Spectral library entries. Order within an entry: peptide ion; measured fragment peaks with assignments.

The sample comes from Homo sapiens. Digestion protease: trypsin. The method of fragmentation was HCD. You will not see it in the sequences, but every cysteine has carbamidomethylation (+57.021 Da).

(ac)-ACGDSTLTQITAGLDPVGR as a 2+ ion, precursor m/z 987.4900
136.0752 36
143.1169 7
147.1122 15
159.0913 15
174.0849 7
175.1186 17 y1
187.0698 8
209.1028 7
229.0458 8
232.1399 17 y2
244.1653 8
256.0739 8 b2-H2O
263.1394 10
272.1709 32
274.0841 12 b2
333.0870 7 CGD internal
428.2613 100 y4
446.1334 38 b4
497.2193 8
515.1553 11 b5-H2O
533.1599 11 b5
543.2885 33 y5
592.8151 8
598.1907 29
616.2039 43 b6-H2O
682.2324 8
713.3942 46 y7
729.2829 12 b7-H2O
784.4315 34 y8
804.3991 10
872.4474 43
885.4770 70 y9
976.3886 9 b9
998.5601 37 y10
1126.6146 31 y11
1227.6593 67 y12
1263.5144 11
1340.7382 26 y13
1441.8070 8 y14
1567.9242 9
Probability: 0.90

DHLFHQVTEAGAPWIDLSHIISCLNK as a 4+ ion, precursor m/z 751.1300
216.0976 38
226.1189 30 GAP internal
253.0928 81 b2
256.1437 30 PW-CO internal
261.1566 35 y2
284.1392 51 PW internal
366.1772 37 b3
389.6842 88 b6^2
473.2815 31
512.2497 38 PWID internal
513.2451 31 b4
586.3629 40
607.3401 39
618.2930 55 b11^2
621.3004 37 y5
630.2697 35
650.3060 31 b5
678.3820 76
734.3860 51 y6
791.4638 89
830.4965 43
847.4592 33 y7
848.4516 100 y14^2
849.4412 49 a7
877.4271 32 b7
878.4369 45
904.5364 33
959.5374 59
960.5118 41
961.4956 36
984.5197 33 y8
1005.5983 81
1006.5840 33
1030.5692 65
1032.5472 30
1071.5631 42 y9
1101.6031 62
1230.6373 40
1299.6731 55 y11
1306.6061 32 b12
Probability: 0.99

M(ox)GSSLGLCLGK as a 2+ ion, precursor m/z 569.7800
110.0717 24
120.0811 26
126.0551 15
129.1024 38 y1-H2O
130.0863 16 y1-NH3
133.0434 11 imm. C(cam)
136.0759 11
141.0659 33 b2-CH4SO
147.1127 30 y1
154.0498 16
171.0766 14
175.1190 21
177.0693 21 a2
189.0872 45
204.1342 50 y2
205.0643 98 b2
217.0823 31
221.1284 40
244.1655 54
249.1240 18
286.1043 14
292.0955 15 b3
317.2182 25 y3
331.1436 16 GLC internal
331.1975 12
361.1173 11 b4-H2O
477.2496 44 y4
588.3114 16
590.3347 14 y5
647.3546 100 y6
650.3367 17
760.4399 25 y7
778.3923 13
847.4709 53 y8
888.4823 61
891.4760 22
934.5056 27 y9
991.5179 21 y10
1001.5087 18
1025.5425 13
Probability: 0.90

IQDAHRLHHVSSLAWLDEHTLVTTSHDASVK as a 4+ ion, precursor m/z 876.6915
110.0714 65 imm. H
129.1020 25 y1-H2O
267.1084 19 EH internal
404.2500 39 y4
540.7943 61
554.7904 100 b9^2
590.3278 25
604.3246 53 b10^2
638.8353 19 b11-H2O^2
656.3342 18 y6
673.3394 23
682.3539 19 b12-H2O^2
720.8621 25
721.3643 34
738.8892 25 b13-H2O^2
743.3650 30 y7
748.3995 17
749.3788 27 b19^3
753.8804 18 y14-H2O^2
754.3794 18 y14-H2O^2 M+1
768.3865 29
777.0544 39
783.4089 93
783.7289 17
811.4175 17
834.4562 23 b7
844.4174 34 y8
933.5040 21
945.4627 85 y9
971.5137 92 b8
990.5128 78 b17^2
996.4930 17 y18-H2O^2
1044.5286 65 y10
1055.0430 41
1119.5713 60
1140.5579 19 y21-NH3^2
1149.0840 22
1157.6135 46 y11
1240.6536 19 y12-H2O
1258.6599 33 y12
Probability: 0.90

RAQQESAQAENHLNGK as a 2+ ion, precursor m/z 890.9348
110.0716 7 imm. H
204.1344 3 y2
318.1772 18 y3
360.2355 7
431.2611 13 y4
475.2608 5
568.3226 7 y5
613.3046 6 b5
653.2977 4
653.8074 3
661.8134 12
667.3041 3 b12-NH3^2
675.8105 28 b12^2
682.3617 7 y6
718.3537 5
723.8408 3 b13-NH3^2
732.3521 18 b13^2
771.3741 4 b7
780.8619 6 b14-NH3^2
789.3732 27 b14^2
790.3657 4
791.8709 3
817.8848 12 b15^2
826.8896 15
864.9015 3
873.4204 12
873.9146 19
881.9343 29 parent-H2O^2
882.4277 100
899.4318 8 b8
970.4725 7 b9
1039.5302 3
1099.5148 15 b10
1168.5675 4 y11
1213.5568 21 b11
1307.6024 3
1322.6082 3
1350.6166 10 b12
1435.6931 3
1463.7064 9 b13
Probability: 0.99